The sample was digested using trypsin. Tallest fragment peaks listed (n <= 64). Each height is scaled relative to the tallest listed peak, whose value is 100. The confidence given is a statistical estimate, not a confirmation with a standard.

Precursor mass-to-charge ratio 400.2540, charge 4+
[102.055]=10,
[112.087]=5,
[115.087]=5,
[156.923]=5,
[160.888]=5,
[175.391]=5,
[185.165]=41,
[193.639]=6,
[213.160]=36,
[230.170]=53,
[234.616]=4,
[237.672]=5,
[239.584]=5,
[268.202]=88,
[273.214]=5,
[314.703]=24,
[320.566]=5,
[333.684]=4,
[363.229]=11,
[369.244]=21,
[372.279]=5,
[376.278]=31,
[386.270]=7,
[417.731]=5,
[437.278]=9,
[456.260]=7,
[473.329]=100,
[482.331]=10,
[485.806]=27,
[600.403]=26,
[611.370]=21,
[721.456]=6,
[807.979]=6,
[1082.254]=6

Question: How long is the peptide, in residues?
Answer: 9 amino acid residues.

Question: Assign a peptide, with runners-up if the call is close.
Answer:
1) (tmt)-RLEPPFRPK(tmt): secure

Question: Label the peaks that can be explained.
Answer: 473.329 -> y2, 230.170 -> tag ion, 376.278 -> y1, 485.806 -> y6^2, 600.403 -> a3, 314.703 -> b3^2, 611.370 -> b3-17, 363.229 -> b4^2, 102.055 -> Imm-E, 482.331 -> b2-17, 437.278 -> y5^2, 386.270 -> b1, 193.639 -> b1^2, 112.087 -> Imm-R-17